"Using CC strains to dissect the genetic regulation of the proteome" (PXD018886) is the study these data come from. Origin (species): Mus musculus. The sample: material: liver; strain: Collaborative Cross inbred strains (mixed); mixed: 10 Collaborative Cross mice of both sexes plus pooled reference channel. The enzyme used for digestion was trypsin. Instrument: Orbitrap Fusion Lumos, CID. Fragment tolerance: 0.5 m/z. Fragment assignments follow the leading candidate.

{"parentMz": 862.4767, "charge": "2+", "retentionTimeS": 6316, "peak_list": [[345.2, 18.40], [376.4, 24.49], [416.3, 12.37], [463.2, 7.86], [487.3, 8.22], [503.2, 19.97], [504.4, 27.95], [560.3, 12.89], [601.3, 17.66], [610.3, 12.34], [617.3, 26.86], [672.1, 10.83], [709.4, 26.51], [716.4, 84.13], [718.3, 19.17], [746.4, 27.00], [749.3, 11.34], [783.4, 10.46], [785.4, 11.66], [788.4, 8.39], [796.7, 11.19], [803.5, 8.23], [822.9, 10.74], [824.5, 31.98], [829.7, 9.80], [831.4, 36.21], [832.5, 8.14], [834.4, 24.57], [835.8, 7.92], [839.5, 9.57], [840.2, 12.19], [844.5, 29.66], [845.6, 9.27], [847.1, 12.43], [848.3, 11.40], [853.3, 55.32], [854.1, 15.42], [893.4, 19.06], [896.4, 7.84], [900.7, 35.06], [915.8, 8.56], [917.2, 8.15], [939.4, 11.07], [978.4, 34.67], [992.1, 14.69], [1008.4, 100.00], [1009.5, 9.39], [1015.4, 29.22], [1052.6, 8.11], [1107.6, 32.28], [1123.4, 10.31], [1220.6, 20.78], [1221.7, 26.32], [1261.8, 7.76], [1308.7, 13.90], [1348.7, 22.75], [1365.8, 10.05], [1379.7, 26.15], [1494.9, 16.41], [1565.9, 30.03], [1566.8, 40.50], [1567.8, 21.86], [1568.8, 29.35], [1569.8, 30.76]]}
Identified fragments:
376.4,y1 +K[TMT6plex]
504.4,y2 +Q
617.3,y3 +L
716.4,y4 +V
831.4,y5 +D
978.4,y6 +F
1221.7,y8 +GW
1308.7,y9 +S
1379.7,y10 +A
345.2,b1 +[TMT6plex]-D
416.3,b2 +A
503.2,b3 +S
560.3,b4 +G
746.4,b5 +W
893.4,b6 +F
1008.4,b7 +D
1107.6,b8 +V
1220.6,b9 +L
1348.7,b10 +Q
487.3,y2-NH3
853.3,parent-H2O++
832.5,y5 13C
1009.5,b7 13C
Assignment: [TMT6plex]-DASGWFDVLQK[TMT6plex] (confident, 99%)
Mass error: +2.4 ppm; Share of listed intensity explained: 50%; Bonds covered: 10 of 10; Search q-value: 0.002